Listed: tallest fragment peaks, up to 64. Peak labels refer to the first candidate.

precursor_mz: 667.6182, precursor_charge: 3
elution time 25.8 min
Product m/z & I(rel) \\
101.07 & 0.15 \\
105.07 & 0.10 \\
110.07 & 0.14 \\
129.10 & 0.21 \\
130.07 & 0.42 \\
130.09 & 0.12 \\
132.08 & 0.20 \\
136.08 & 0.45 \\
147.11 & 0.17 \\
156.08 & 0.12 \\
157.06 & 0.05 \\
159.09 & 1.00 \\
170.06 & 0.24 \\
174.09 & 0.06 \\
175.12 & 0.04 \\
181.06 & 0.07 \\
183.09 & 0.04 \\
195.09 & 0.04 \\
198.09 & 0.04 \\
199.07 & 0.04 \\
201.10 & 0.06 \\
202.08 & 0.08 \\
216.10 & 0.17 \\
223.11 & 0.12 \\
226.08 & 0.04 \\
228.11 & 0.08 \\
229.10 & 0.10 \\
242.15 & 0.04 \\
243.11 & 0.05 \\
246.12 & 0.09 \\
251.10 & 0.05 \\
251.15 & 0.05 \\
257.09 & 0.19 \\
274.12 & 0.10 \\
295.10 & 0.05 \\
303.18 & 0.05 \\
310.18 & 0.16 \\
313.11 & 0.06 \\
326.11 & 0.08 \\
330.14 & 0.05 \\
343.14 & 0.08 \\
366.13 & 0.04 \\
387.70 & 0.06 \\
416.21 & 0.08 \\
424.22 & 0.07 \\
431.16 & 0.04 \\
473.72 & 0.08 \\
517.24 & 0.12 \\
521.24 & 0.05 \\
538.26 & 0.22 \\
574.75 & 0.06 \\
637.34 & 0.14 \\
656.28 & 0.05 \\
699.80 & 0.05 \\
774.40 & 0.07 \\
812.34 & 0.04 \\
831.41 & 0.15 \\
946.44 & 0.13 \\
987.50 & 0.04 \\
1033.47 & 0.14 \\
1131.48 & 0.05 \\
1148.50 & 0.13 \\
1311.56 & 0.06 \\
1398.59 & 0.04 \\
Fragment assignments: 147.11 y1 +K, 310.18 y2 +Y, 424.22 y3 +N, 538.26 y4 +N, 637.34 y5 +V, 387.70 y6++ +H, 831.41 y7 +G, 416.21 y7++, 946.44 y8 +N[Deamidated], 473.72 y8++, 1033.47 y9 +S, 517.24 y9++, 1148.50 y10 +D, 574.75 y10++, 1311.56 y11 +Y, 656.28 y11++, 1398.59 y12 +S, 699.80 y12++, 274.12 b2 +WS, 129.10 y1-H2O, 130.09 y1-NH3, 521.24 y4-NH3, 1131.48 y10-NH3, 812.34 y14-NH3++, 343.14 b3-H2O, 246.12 a2, 174.09 internal NS-CO, 195.09 internal GH, 198.09 internal SQ-H2O, 202.08 internal NS, 216.10 internal SQ, 223.11 internal SY-CO, 243.11 internal QN, 251.10 internal SY, 330.14 internal SQN, 366.13 internal SYD, 101.07 imm(Q), 110.07 imm(H), 136.08 imm(Y), 159.09 imm(W)
Matches:
  WSSQNSYDSN[Deamidated]GHVNNYK, probability 99%
Modifications: deamidation on N10
Formula: C85H117N25O32
Calculated monoisotopic mass: 1999.8296 Da
Precursor mass error: +1.6 ppm
Intensity explained: 69%
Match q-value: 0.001
From protein: Fondue, isoform B (fon, Q9VIX7)
Organism: Drosophila melanogaster

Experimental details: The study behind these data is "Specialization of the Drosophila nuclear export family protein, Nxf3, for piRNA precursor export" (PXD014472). Biological source: Drosophila melanogaster. Sample conditions: strain: w1118; material: ovary; genotype: wild type (control); time: 3-5 days old; treatment: Nxf3 immunoprecipitation; extract: anti-Nxf3 immunoprecipitate, on-bead trypsin digest. enzyme=trypsin. MS2 spectra: HCD, acquired on Q Exactive HF.